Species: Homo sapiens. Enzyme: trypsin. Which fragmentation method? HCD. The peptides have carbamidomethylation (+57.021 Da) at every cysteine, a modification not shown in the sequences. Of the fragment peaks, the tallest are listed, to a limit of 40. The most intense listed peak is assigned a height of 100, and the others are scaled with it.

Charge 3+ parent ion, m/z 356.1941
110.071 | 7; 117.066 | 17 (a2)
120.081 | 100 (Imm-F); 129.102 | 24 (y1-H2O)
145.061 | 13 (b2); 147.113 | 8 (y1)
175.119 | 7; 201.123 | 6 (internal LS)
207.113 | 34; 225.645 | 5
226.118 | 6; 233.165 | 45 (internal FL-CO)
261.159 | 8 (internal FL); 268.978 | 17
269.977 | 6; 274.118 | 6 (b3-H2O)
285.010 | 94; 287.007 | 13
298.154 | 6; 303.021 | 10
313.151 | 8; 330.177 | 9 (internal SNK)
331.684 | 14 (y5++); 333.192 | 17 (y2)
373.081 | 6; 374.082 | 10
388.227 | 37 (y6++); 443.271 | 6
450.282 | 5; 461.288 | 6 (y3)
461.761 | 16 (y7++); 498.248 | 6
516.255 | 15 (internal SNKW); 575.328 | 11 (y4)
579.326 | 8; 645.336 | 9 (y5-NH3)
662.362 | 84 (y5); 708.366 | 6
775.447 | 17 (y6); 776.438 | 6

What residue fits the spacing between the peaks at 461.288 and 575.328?
The separation is 114.040, consistent with asparagine (N) at residue mass 114.043.

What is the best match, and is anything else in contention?
GSFLSNKWK
Match confidence: 99%

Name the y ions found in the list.
y1, y2, y3, y4, y5, y6 and y7.

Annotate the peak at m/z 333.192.
Peak m/z 333.192 -> y2: the last 2 residues (WK), charge 1+.

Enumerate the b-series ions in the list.
b2.